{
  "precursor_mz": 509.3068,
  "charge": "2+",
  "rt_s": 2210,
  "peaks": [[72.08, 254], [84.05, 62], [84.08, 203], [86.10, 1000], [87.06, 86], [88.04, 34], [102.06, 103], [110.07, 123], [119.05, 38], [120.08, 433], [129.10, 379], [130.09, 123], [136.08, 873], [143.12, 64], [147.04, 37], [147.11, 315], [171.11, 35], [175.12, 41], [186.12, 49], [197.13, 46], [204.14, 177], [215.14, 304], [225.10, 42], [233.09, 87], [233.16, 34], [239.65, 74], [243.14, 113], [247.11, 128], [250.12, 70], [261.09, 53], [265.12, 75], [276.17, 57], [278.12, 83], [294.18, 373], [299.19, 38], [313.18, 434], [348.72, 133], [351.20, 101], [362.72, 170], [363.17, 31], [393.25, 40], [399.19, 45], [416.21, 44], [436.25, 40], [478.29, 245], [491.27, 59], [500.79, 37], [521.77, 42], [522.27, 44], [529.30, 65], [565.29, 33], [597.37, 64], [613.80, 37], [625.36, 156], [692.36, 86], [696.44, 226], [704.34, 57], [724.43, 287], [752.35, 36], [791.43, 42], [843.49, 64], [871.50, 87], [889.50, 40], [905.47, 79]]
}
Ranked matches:
1. RALHFVFK: 0.98
Error: +6.9 ppm | Explained intensity: 58% | Cleavages seen: 4 of 7 | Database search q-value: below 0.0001 | Protein match: Glyoxalase domain-containing protein 4 (GLOD4, Q9HC38) | Observed mass: 1016.599 Da
Peaks accounted for: 147.11 -> y1, 294.18 -> y2, 393.25 -> y3, 478.29 -> b4, 239.65 -> b4^2, 625.36 -> b5, 313.18 -> b5^2, 724.43 -> b6, 362.72 -> b6^2, 871.50 -> b7, 436.25 -> b7^2, 129.10 -> y1-18, 130.09 -> y1-17, 276.17 -> y2-18, 597.37 -> a5, 696.44 -> a6, 500.79 -> parent-17^2, 72.08 -> immonium V, 84.08 -> immonium K-17, 86.10 -> immonium L/I, 110.07 -> immonium H, 120.08 -> immonium F

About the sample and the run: Organism of origin: Homo sapiens. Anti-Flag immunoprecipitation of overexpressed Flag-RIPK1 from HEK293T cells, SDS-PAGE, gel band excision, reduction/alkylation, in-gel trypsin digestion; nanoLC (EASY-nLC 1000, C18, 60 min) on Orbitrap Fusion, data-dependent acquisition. Sample details: strain: HEK293T; material: cells; genotype: overexpression of Flag-tagged human RIPK1; treatment: anti-Flag pull-down of Flag-RIPK1; extract: anti-Flag immunoprecipitate, in-gel tryptic digest. Proteolysis was carried out with trypsin. Run on Orbitrap Fusion, fragmented with HCD.